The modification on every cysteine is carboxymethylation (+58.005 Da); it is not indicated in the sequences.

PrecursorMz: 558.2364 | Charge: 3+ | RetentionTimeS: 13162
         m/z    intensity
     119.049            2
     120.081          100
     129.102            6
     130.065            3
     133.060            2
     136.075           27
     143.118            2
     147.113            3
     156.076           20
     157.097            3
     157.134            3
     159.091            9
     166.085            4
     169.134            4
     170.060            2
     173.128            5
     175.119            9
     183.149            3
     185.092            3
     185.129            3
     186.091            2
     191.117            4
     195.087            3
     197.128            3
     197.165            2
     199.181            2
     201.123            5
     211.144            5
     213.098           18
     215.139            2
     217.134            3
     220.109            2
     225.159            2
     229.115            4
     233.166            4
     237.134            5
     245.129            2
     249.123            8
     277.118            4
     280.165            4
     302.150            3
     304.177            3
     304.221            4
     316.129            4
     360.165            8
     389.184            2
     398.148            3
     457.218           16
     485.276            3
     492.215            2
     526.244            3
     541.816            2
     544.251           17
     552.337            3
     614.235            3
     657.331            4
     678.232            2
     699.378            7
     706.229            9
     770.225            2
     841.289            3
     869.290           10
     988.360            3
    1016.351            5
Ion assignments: y1 +H 156.076; y2 +G 213.098; y3 +F 360.165; y4 +P 457.218; y4 2+ 229.115; y5 +S 544.251; y6 +I 657.331; b2 +VH 237.134; b3 +C 398.148; b5 +CF 706.229; b6 +Y 869.290; b7 +F 1016.351; y2-H2O 195.087; y5-H2O 526.244; a5 678.232; a7 988.360; int(SP-CO) 157.097; int(IS-CO) 173.128; int(SP) 185.092; int(IS) 201.123; int(PF-CO) 217.134; int(PF) 245.129; int(PFG) 302.150; F immonium 120.081; Y immonium 136.075
Best hit: VHCCFYFISPFGH
ID confidence: almost certain
Error: +1.4 ppm; Intensity explained: 67%; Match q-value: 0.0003; Cleavage: one end was not made by the enzyme; Order not shown by the fragments: V1-H2, C4-F5

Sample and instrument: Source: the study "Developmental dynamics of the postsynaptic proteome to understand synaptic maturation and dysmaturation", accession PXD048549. Organisms in this study: Callithrix jacchus and Mus musculus. The sample: health: normal; time: adult; extract: postsynaptic density fraction. Digestion was done with trypsin. Fragmentation was carried out by HCD, with Q Exactive HF-X as the instrument.